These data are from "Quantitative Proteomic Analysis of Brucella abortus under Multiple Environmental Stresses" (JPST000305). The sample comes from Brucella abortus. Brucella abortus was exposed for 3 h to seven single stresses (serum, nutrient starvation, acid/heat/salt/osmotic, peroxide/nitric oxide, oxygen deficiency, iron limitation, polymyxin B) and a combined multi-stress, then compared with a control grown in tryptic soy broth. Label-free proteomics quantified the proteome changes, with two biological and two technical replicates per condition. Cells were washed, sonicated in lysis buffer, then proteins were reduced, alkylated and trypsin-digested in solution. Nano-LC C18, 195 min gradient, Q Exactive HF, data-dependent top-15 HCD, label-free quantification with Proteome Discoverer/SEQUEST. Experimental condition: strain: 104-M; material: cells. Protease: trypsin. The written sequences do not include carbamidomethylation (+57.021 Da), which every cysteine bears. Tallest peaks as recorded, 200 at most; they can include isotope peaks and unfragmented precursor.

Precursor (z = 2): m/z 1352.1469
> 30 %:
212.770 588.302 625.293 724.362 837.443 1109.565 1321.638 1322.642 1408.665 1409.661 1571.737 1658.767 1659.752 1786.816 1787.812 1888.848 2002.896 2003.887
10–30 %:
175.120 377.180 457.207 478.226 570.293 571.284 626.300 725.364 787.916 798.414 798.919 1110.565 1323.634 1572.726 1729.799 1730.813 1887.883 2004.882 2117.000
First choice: LTSSQAIDTGASYSPDGSQIVFTSDR, probability 99%
PTMs: none
Formula: C114H179N31O45
Theoretical neutral mass: 2702.2671 Da
Mass error: +4.5 ppm
Bonds covered: 16 of 25
Source protein: Tol-Pal system protein TolB (tolB, Q57BI3)
Residues: 294-319
Order not shown by the fragments: L1-A6, P15-D16, G17-Q19, S24-D25
Peak annotations: 175.12: y1; 377.18: y3; 478.23: y4; 570.29: b6-H2O; 588.30: b6; 625.29: y5; 626.30: y5 isotope; 724.36: y6; 725.36: y6 isotope; 798.41: b8-H2O; 837.44: y7; 1109.57: y10; 1110.57: y10 isotope; 1321.64: y12; 1322.64: y12 isotope; 1408.67: y13; 1409.66: y13 isotope; 1571.74: y14; 1658.77: y15; 1729.80: y16; 1730.81: y16 isotope; 1786.82: y17; 1787.81: y17 isotope; 1887.88: y18; 2002.90: y19; 2003.89: y19 isotope; 2004.88: y19 2nd isotope